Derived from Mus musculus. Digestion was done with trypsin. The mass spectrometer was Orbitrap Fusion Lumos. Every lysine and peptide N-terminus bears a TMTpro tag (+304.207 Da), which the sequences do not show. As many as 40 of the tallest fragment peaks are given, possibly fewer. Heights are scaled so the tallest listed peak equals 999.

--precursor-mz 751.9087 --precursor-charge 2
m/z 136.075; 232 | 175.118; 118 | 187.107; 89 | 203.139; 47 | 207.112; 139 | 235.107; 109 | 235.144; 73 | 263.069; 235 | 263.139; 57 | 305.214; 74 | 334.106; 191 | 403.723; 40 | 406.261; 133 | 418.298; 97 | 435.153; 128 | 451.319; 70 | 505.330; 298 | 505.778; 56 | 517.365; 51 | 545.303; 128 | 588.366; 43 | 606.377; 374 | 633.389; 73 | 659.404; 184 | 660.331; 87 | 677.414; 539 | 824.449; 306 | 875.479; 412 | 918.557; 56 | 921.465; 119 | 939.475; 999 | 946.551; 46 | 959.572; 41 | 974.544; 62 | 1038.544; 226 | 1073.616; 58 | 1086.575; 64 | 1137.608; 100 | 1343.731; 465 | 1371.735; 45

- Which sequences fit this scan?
  TVTAM(ox)DVVYAL
Confidence: 0.99

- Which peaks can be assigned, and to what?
  Y immonium at 136.075, y_2+ at 203.139, internal YA-CO at 207.112, internal YA at 235.107, internal VY-CO at 235.144, internal M(ox)D at 263.069, internal VY at 263.139, tag ion at 305.214, internal AM(ox)D at 334.106, b_1+ at 406.261, internal TAM(ox)D at 435.153, b_2+ at 505.330, b_3-H2O+ at 588.366, b_3+ at 606.377, b_4-H2O+ at 659.404, b_4+ at 677.414, b_5+ at 824.449, b_6-CH4SO+ at 875.479, b_6-H2O+ at 921.465, b_6+ at 939.475, b_7-CH4SO+ at 974.544, b_7+ at 1038.544, b_8-CH4SO+ at 1073.616, b_8+ at 1137.608

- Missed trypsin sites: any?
  Missed cleavages: none.

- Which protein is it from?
  Histone H4 (H4c1, P62806), residues 81 to 91; it is shared, with other genes numbering 1.

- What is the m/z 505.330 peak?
  Peak m/z 505.330 -> b_2+: the first 2 residues (TV), charge 1+.